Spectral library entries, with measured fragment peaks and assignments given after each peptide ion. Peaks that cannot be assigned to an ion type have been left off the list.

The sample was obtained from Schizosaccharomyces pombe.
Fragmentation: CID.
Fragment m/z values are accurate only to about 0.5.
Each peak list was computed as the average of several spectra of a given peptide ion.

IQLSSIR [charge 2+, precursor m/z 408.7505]
* 225.1  100 = b2-NH3+
* 242.1  249 = b2+
* 343.2  43 = y6-H2O++
* 355.2  65 = b3+
* 375.3  28 = y3+
* 462.3  220 = y4+
* 463.4  15 = y4+ M+1
* 575.4  999 = y5+
* 576.5  86 = y5+ M+1
* 686.5  41 = y6-NH3+
* 703.4  35 = y6+
How sure: confident